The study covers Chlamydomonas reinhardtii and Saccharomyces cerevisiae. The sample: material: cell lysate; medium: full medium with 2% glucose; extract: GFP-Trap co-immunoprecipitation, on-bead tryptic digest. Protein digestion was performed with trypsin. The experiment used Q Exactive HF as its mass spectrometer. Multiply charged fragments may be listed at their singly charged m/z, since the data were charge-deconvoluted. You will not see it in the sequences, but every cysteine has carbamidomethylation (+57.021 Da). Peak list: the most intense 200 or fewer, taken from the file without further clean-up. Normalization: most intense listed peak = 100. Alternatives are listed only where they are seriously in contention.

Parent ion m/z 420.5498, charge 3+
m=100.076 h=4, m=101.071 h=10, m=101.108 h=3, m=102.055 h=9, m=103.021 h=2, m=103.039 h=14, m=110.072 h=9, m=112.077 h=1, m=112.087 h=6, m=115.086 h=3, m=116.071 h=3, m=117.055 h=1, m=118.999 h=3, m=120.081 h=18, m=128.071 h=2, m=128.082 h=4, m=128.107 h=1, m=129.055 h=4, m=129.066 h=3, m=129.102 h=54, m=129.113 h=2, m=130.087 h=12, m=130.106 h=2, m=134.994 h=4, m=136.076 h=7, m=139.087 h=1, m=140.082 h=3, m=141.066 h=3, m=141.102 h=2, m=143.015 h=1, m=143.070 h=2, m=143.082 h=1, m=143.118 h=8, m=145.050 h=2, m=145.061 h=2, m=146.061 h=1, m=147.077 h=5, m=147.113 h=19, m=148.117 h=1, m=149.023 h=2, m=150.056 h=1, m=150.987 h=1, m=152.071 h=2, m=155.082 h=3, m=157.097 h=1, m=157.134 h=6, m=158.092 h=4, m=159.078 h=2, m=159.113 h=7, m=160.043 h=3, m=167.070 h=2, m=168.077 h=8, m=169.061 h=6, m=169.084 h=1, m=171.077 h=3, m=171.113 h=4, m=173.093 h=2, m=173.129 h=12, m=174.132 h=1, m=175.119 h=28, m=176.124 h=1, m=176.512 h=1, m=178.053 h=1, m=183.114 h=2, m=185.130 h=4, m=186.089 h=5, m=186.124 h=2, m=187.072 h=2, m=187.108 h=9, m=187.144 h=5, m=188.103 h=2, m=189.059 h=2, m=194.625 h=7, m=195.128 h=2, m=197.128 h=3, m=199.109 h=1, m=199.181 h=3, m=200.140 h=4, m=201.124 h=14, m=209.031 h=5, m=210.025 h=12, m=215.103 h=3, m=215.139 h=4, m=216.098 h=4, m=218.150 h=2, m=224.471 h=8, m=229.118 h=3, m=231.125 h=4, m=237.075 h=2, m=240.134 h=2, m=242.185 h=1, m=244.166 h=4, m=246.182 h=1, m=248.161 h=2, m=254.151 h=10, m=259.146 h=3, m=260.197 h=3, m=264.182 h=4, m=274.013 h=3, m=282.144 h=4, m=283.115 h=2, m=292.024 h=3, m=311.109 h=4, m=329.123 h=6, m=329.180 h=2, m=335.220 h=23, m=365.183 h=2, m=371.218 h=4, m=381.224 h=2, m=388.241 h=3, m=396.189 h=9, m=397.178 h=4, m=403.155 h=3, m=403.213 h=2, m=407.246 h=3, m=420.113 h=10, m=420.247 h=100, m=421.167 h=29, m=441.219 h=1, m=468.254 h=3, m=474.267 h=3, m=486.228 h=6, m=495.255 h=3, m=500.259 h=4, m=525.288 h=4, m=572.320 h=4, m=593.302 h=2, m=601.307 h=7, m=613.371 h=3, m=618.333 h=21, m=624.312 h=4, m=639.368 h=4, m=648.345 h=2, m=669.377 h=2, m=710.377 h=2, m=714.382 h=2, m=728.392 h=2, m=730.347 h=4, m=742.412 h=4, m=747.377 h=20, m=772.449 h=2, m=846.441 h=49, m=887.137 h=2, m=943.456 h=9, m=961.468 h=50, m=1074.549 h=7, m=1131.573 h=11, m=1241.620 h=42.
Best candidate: QGIDVETEGRR, 99%
Modified residues: none | Monoisotopic mass: 1258.6266 Da | Precursor mass error: +0.8 ppm | Matched intensity: 31% | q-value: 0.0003 | Taxon: Saccharomyces cerevisiae
Annotated peaks: 961.468 is y8; 846.441 is y7; 175.119 is y1; 618.333 is y5; 747.377 is y6; 1131.573 is y10; 101.071 is a1; 943.456 is y8-H2O; 396.189 is b4-H2O; 102.055 is imm E; 168.077 is b2-H2O; 1074.549 is y9; 194.625 is y3(2+); 601.307 is y5-NH3; 169.061 is b2-NH3; 112.087 is imm R-NH3; 186.089 is b2; 282.144 is b3-NH3; 397.178 is b4-NH3; 730.347 is y6-NH3; 500.259 is y4-NH3; 371.218 is y3-NH3; 158.092 is a2; 259.146 is y4(2+); 495.255 is b5-H2O; 388.241 is y3; 365.183 is y6-H2O(2+); 129.113 is imm R; 195.128 is y3(2+) 13C; 176.124 is y1 13C